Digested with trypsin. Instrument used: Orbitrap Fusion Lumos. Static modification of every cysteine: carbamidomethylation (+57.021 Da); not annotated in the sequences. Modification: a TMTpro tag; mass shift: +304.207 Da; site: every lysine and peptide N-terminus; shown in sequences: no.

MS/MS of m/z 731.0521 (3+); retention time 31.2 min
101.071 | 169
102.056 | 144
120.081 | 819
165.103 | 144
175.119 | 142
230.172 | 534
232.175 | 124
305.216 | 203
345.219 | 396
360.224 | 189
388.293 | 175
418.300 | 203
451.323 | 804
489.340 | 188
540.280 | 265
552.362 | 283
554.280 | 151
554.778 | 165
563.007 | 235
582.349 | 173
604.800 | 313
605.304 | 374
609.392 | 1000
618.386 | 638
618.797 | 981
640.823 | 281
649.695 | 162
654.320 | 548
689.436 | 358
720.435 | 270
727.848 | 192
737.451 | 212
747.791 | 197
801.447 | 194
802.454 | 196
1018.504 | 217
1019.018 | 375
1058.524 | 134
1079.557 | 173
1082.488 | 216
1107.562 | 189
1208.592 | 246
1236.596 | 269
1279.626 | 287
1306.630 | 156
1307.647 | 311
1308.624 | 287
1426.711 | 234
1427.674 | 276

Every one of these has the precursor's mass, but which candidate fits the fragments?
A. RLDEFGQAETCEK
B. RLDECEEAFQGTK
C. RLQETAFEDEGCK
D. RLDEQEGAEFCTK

B
b and y ions with a match: 3 for A, 13 for B, 1 for C and 4 for D.

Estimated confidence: high
Labelled peaks:
| m/z | ion |
|---|---|
| 609.392 | y3 |
| 618.797 | b7++ |
| 120.081 | imm(F) |
| 451.323 | y1 |
| 654.320 | b8++ |
| 345.219 | b3++ |
| 689.436 | b3 |
| 1307.647 | b8 |
| 552.362 | y2 |
| 720.435 | y4-NH3 |
| 1236.596 | b7 |
| 1208.592 | a7 |
| 737.451 | y4 |
| 305.216 | cleaved tag |
| 802.454 | b4-NH3 M+1 |
| 801.447 | b4-NH3 |
| 727.848 | b9++ |
| 1107.562 | b6 |
| 360.224 | y4-H2O++ |
| 1079.557 | a6 |
| 101.071 | imm(Q) |
| 554.778 | b6++ M+1 |
| 554.280 | b6++ |
| 102.056 | imm(E) |